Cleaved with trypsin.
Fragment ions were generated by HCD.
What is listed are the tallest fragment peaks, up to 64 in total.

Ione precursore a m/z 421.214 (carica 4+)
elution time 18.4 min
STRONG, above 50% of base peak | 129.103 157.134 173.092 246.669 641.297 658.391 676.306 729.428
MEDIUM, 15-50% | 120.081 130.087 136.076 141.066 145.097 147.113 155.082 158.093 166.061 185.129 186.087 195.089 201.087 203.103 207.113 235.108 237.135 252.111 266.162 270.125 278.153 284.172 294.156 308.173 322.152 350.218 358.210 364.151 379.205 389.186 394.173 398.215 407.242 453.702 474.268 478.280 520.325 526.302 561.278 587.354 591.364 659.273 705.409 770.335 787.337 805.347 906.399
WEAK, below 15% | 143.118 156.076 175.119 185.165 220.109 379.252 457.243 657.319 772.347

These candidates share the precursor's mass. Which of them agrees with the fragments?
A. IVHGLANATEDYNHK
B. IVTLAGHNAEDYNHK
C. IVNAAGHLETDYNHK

The answer is A, IVHGLANATEDYNHK.

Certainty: 99%
Peaks accounted for: {"129.103": "y(1)-18", "130.087": "y(1)-17", "136.076": "Y immonium", "147.113": "y(1)", "185.165": "a(2)", "266.162": "y(2)-18", "284.172": "y(2)", "294.156": "int. VHG", "308.173": "int. HGL", "350.218": "b(3)", "394.173": "y(6)-18^2", "398.215": "y(3)", "407.242": "b(4)", "453.702": "y(7)^2", "520.325": "b(5)", "561.278": "y(4)", "591.364": "b(6)", "659.273": "y(5)-17", "676.306": "y(5)", "705.409": "b(7)", "787.337": "y(6)-18", "805.347": "y(6)", "906.399": "y(7)"}